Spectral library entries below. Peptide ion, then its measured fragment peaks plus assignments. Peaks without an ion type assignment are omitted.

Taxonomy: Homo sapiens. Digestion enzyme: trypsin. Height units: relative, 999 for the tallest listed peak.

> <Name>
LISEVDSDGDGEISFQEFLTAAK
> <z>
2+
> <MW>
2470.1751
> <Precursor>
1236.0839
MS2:
  227.17 → 131 b2
  289.18 → 441 y3
  390.23 → 747 y4
  443.25 → 476 b4
  503.31 → 275 y5
  542.32 → 483 b5
  650.38 → 381 y6
  657.34 → 504 b6
  744.38 → 199 b7
  859.41 → 345 b8
  898.41 → 127 b9-H2O
  907.48 → 206 y8
  916.43 → 182 b9
  1031.46 → 342 b10
  1054.55 → 218 y9
  1079.50 → 250 y20²⁺
  1088.47 → 173 b11
  1123.01 → 151 y21²⁺
  1141.59 → 999 y10
  1199.52 → 138 b12-H2O
  1217.51 → 413 b12
  1227.08 → 491 p-H2O²⁺
  1254.66 → 177 y11
  1330.60 → 297 b13
  1383.73 → 214 y12
  1440.73 → 305 y13
Reliability: very high, 99%